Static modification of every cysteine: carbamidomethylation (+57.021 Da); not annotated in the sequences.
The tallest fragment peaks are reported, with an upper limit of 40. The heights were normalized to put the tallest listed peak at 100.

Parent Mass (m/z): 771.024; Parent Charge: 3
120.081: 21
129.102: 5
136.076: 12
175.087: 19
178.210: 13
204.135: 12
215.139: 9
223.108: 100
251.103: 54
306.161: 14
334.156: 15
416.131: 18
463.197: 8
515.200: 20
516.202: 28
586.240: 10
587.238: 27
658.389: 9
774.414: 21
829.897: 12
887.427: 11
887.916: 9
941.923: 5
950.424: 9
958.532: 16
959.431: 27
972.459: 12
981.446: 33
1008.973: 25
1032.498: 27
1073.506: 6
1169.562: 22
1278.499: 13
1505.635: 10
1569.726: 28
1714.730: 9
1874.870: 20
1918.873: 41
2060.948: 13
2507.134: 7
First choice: SYVSGFTPSQADVQVFEQVGK plus a calcium ion in place of two protons (+37.947 Da), site not determined - 0.40
Observed mass: 2310.050 Da
Identified fragments: 120.081 Imm-F, 129.102 y1-18, 136.076 Imm-Y, 204.135 y2, 223.108 a2, 251.103 b2, 972.459 y18-18^2+, 981.446 y18^2+, 1278.499 b12, 1505.635 b14, 1569.726 y14, 1874.870 y17, 2060.948 y19

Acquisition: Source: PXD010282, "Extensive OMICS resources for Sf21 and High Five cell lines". The study's record names Spodoptera frugiperda and Trichoplusia ni. The sample: strain: High Five; material: cells; extract: tryptic peptides, high pH reversed-phase prefractionated; method: MaxQuant Andromeda peak list, HCD FTMS. Digested with trypsin. Processing: isotope clusters collapsed and converted to charge 1; other peaks left as measured.